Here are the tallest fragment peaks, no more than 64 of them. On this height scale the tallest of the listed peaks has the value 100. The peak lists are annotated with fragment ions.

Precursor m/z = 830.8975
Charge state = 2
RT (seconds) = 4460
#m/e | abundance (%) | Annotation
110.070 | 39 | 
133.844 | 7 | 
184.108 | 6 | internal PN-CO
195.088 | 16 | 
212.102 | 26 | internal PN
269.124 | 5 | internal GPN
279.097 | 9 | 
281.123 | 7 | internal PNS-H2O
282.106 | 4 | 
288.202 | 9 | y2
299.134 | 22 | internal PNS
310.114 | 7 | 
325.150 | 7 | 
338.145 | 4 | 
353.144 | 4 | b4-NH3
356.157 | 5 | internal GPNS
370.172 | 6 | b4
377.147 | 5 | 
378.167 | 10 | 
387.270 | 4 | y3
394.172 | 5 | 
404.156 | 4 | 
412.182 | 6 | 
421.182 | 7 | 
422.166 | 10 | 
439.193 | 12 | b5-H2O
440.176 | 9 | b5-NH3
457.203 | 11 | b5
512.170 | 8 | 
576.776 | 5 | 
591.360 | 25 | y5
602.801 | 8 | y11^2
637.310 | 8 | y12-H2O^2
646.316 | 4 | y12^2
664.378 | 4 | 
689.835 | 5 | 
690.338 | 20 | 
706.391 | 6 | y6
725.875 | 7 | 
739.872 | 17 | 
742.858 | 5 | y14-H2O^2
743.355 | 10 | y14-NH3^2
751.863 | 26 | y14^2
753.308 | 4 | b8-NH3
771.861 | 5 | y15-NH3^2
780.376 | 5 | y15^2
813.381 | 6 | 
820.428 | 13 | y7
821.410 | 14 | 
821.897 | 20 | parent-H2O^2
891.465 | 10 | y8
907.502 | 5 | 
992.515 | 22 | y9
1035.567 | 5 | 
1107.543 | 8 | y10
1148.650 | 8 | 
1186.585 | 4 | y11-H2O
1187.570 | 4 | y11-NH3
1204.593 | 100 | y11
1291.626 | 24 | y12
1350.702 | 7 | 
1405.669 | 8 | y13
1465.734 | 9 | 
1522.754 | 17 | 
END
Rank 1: TGPNSPDTANDGFVRL
Conf.: 99%
Modifications: none; Molecular formula: C70H109N21O26; Monoisotopic mass: 1659.7853 Da; Share of listed intensity explained: 62%; Precursor neutral mass: 1659.780 Da; Specificity: one end was not made by the enzyme; Residues the ladder does not order: G12-F13, R15-L16

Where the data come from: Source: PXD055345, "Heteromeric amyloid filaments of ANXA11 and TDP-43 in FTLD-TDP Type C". Species: Homo sapiens. The protease here was chymotrypsin. These are HCD spectra acquired on Q Exactive Plus.